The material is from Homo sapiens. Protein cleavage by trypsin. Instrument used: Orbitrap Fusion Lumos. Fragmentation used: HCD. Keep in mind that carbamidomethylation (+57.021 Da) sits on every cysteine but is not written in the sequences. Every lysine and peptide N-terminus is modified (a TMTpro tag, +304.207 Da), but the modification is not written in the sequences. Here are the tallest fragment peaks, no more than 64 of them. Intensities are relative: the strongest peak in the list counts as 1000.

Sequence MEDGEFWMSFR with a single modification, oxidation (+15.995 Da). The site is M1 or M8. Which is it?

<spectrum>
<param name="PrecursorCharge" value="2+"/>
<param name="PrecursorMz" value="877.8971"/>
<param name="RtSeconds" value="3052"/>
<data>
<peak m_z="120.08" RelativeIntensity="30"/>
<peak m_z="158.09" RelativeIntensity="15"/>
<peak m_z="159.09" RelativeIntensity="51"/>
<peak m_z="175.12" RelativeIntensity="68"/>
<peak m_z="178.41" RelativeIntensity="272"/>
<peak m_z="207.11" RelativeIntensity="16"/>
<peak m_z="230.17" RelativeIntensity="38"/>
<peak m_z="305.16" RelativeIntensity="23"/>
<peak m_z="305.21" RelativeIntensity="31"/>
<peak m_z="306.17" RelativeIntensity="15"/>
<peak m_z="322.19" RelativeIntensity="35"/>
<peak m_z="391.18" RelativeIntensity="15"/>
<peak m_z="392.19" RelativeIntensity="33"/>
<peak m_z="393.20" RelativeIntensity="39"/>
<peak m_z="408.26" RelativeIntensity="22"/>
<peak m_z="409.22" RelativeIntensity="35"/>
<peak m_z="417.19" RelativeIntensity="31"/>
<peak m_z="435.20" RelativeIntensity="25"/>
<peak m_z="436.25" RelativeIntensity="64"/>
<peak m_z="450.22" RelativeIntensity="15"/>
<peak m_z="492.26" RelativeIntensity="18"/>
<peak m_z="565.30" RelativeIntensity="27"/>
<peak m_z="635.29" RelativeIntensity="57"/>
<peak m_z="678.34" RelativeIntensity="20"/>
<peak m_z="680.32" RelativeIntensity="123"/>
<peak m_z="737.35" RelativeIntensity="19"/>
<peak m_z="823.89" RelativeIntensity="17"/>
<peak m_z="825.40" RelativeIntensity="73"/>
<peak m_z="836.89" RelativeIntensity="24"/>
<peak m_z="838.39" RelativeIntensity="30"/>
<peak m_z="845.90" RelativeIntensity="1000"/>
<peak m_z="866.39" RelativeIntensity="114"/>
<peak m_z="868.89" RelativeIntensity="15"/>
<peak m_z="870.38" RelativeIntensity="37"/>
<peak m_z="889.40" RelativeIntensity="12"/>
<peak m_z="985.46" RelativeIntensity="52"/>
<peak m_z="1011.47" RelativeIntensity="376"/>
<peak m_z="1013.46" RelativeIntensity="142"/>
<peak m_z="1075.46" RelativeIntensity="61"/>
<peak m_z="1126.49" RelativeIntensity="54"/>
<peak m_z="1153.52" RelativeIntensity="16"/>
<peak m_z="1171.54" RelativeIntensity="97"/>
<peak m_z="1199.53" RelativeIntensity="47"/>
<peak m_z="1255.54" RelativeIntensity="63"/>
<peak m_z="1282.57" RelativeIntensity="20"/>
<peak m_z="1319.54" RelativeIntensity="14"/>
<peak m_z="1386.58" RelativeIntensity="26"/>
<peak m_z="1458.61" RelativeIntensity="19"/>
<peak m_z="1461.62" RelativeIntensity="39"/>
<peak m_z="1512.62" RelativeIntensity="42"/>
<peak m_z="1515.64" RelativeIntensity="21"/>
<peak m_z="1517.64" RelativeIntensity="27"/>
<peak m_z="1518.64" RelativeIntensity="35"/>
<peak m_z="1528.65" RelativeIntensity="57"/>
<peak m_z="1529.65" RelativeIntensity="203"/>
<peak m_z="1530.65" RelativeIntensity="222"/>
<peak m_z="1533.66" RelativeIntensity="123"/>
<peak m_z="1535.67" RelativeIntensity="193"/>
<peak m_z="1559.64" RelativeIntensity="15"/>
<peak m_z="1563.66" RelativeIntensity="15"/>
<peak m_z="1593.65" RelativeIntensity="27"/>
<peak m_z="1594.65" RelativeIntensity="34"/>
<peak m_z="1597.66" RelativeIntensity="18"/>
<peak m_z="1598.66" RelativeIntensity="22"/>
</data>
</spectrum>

The site of modification is M8; the peptide is MEDGEFWM[+15.9949]SFR. Ion(s) b3 at 680.32, b5 at 866.39 and b6 at 1013.46: match for M8, no match for M1.

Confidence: almost certain, 99%
Assignments: 175.12 [y1] | 322.19 [y2] | 409.22 [y3] | 889.40 [y6] | 1075.46 [y8] | 1319.54 [y10] | 436.25 [b1] | 565.30 [b2] | 680.32 [b3] | 737.35 [b4] | 866.39 [b5] | 1013.46 [b6] | 1199.53 [b7] | 158.09 [y1-NH3] | 305.16 [y2-NH3] | 392.19 [y3-NH3] | 492.26 [y4-CH4SO] | 678.34 [y5-CH4SO] | 825.40 [y6-CH4SO] | 1011.47 [y8-CH4SO] | 1126.49 [y9-CH4SO] | 1255.54 [y10-CH4SO] | 1282.57 [b8-CH4SO] | 408.26 [a1] | 838.39 [a5] | 985.46 [a6] | 1171.54 [a7] | 845.90 [precursor-CH4SO^2+] | 868.89 [precursor-H2O^2+] | 120.08 [imm(F)] | 159.09 [imm(W)] | 305.21 [intact tag]